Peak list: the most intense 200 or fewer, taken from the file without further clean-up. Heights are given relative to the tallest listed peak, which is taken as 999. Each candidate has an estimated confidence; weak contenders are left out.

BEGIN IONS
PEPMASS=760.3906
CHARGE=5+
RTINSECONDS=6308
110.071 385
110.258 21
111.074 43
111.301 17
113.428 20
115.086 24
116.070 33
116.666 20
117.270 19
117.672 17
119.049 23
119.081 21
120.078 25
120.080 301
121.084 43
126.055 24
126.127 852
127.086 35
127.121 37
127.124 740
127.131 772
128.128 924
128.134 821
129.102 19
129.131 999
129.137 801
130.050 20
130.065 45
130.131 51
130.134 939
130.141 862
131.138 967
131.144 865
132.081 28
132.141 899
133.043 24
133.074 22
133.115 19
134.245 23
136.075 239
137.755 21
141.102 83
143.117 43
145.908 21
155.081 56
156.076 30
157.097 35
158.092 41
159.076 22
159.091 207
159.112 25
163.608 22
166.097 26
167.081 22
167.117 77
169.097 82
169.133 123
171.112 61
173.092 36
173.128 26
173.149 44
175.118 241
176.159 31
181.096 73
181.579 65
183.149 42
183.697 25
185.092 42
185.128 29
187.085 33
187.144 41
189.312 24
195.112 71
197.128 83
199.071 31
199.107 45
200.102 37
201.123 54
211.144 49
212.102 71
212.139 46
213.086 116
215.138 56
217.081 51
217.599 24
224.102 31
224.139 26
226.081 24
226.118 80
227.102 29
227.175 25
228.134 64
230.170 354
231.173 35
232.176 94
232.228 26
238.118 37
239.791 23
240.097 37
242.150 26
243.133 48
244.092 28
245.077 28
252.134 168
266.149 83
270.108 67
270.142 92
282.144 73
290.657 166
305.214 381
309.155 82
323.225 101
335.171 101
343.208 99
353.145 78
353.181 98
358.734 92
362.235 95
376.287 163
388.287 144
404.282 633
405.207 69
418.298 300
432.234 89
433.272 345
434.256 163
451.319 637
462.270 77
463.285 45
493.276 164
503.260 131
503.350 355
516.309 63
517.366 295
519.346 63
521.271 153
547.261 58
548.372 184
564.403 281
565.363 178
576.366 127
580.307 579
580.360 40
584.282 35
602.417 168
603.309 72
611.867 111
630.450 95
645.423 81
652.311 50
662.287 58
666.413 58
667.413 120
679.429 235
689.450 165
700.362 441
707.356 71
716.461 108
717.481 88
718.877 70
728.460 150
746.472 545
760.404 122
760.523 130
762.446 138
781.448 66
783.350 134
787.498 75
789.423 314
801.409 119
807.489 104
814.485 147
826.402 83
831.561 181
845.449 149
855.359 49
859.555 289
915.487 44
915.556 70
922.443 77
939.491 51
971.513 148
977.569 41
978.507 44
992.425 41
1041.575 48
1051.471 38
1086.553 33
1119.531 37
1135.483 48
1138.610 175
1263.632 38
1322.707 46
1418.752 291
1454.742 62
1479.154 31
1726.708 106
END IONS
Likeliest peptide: [+304.2071]-GAM[+15.9949]PPAPVPPGTPAPPGPATMMPDGTLGLTPPTTER
Estimated confidence: 0.90
Competing matches: none
Modified residues: a TMTpro tag on the N-terminus and oxidation on M3; Chemical formula: C161[13C]7H270N40[15N]2O51S3; Precursor mass error: +0.1 ppm; Cleavages seen: 12 of 35; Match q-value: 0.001; Species: Mus musculus
Fragment matches:
* 175.118 = y1
* 405.207 = y3
* 603.309 = y5
* 700.362 = y6
* 801.409 = y7
* 971.513 = y9
* 1454.742 = y14
* 362.235 = b1
* 433.272 = b2
* 580.307 = b3
* 845.449 = b6
* 1041.575 = b8
* 158.092 = y1-NH3
* 718.877 = y14-H2O^2
* 516.309 = b3-CH4SO
* 781.448 = b6-CH4SO
* 977.569 = b8-CH4SO
* 305.214 = whole tag
* 126.127 = reporter ion
* 127.121 = reporter ion
* 127.124 = reporter ion
* 127.131 = reporter ion
* 128.128 = reporter ion
* 128.134 = reporter ion
* 129.131 = reporter ion
* 129.137 = reporter ion
* 130.131 = reporter ion
* 130.134 = reporter ion
* 130.141 = reporter ion
* 131.138 = reporter ion
* 131.144 = reporter ion
* 132.141 = reporter ion

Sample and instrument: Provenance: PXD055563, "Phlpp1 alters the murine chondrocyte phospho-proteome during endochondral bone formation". Material from Mus musculus was analysed. Digestion of the proteins employed trypsin. Spectra were acquired on Orbitrap Fusion Lumos.